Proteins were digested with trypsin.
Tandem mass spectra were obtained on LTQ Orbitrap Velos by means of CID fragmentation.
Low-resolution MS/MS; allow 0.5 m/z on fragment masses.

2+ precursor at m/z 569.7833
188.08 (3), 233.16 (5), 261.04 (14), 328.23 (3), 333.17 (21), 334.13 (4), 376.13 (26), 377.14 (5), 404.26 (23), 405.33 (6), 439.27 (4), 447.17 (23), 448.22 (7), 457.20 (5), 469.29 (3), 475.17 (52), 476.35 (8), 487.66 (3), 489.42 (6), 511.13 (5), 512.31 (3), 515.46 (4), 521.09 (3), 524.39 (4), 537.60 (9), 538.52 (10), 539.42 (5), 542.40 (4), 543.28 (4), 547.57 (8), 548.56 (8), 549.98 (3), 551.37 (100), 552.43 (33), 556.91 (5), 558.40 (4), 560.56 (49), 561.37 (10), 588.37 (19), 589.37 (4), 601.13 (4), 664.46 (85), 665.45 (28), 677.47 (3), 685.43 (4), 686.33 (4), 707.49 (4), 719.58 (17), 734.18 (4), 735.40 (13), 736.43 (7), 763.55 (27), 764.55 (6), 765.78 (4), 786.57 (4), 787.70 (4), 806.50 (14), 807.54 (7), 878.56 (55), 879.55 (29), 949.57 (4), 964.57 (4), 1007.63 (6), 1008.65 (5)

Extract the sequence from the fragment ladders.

Precursor m/z 569.7833 at 2+ works out to 1137.552 Da neutral mass.

y ladder (C-terminus first), start = water + proton (19.018):
y 333.17: +314.15 = maybe K/Q + W; order not shown
y 404.26: +71.09 = A
y 551.37: +147.11 = F
y 664.46: +113.09 = L/I
y 763.55: +99.09 = V
y 878.56: +115.01 = D
y 1007.63: +129.07 = E
Spacing between the final y ion and MH+: 130.93 = M

b series, N-terminal end first, starting from the mass of a proton (1.007):
b2 261.04: +260.03 = maybe E + M, or F + L/I, or L/I + M(+15.99), or P + Y; order not shown
b3 376.13: +115.09 = D
b4 475.17: +99.04 = V
b5 588.37: +113.20 = L/I
b6 735.40: +147.03 = F
b7 806.50: +71.10 = A
b9 964.57: +158.07 = maybe A + S, or G + T; order not shown
Step from the final b ion to the whole peptide (MH+ - H2O): 155.98 = R

Together the steps give MEDVLFA[158.07 Da]R, with each open stretch written as its mass. Each L may be isoleucine.

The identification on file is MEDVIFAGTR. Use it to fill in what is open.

158.07: GT, 158.069 by calculation
Peptide mass: 1137.549 Da (calculated).

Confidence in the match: almost certain, 99%
Peak assignments: a2 (233.16), b2 (261.04), y3 (333.17), b3 (376.13), b3 iso1 (377.14), y4 (404.26), y4 iso1 (405.33), a4 (447.17), b4-H2O (457.20), b4 (475.17), b4 iso1 (476.35), y5 (551.37), y5 iso1 (552.43), parent-H2O++ (560.56), b5 (588.37), b5 iso1 (589.37), y6 (664.46), y6 iso1 (665.45), b6 (735.40), b6 iso1 (736.43), y7 (763.55), y7 iso1 (764.55), b7 (806.50), b7 iso1 (807.54), y8 (878.56), y8 iso1 (879.55), b9 (964.57), y9 (1007.63), y9 iso1 (1008.65)